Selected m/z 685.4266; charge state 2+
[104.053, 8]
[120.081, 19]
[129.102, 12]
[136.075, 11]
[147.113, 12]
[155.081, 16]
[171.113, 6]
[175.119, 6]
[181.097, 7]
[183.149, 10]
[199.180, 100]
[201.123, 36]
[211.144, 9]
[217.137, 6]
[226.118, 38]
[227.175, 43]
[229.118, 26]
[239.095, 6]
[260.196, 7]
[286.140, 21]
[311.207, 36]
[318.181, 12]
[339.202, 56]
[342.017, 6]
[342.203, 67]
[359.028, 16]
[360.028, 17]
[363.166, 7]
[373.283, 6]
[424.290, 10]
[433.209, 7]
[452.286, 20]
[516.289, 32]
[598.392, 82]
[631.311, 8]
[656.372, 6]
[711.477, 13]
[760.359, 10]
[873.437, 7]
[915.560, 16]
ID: LLDLGFIPGAIIK
Match confidence: 99%
Modifications: none; Formula: C67H112N14O16; Calculated monoisotopic mass: 1368.8381 Da; Intensity explained: 76%; Bonds covered: 8 of 12; Protein: FeoA domain protein (BG04_423, A0A0B6APK2); Residues: 33-45; Protein's organism: Priestia megaterium; Precursor neutral mass: 1368.839 Da; Stretches of unproven order: G5-F6, P8-A10
Matched peaks:
[104.053, 8] = ?
[120.081, 19] = F immonium
[129.102, 12] = y1-H2O+
[136.075, 11] = ?
[147.113, 12] = y1+
[155.081, 16] = int(PG)
[171.113, 6] = int(LG)
[175.119, 6] = ?
[181.097, 7] = ?
[183.149, 10] = int(IP-CO)
[199.180, 100] = a2+
[201.123, 36] = int(LD-CO)
[211.144, 9] = int(IP)
[217.137, 6] = ?
[226.118, 38] = int(PGA)
[227.175, 43] = b2+
[229.118, 26] = int(LD)
[239.095, 6] = ?
[260.196, 7] = y2+
[286.140, 21] = int(DLG)
[311.207, 36] = ?
[318.181, 12] = int(LGF)
[339.202, 56] = int(IPGA)
[342.017, 6] = ?
[342.203, 67] = b3+
[359.028, 16] = ?
[360.028, 17] = ?
[363.166, 7] = ?
[373.283, 6] = y3+
[424.290, 10] = ?
[433.209, 7] = int(DLGF)
[452.286, 20] = int(PGAII)
[516.289, 32] = ?
[598.392, 82] = y6+
[631.311, 8] = ?
[656.372, 6] = ?
[711.477, 13] = y7+
[760.359, 10] = ?
[873.437, 7] = ?
[915.560, 16] = y9+
Likely also present: EAPTLVNIPLMLEDGANVR, charge 3, m/z 684.70; its peaks: 175.119 y1+, 516.289 y5+, 631.311 y6+, 760.359 y7+, 873.437 y8+

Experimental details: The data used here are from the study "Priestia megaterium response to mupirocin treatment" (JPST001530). Origin (species): Priestia megaterium NBRC 15308 = ATCC 14581. Conditions of this sample: strain: NBRC 15308 (ATCC 14581). The protease here was trypsin. The data come from Q Exactive.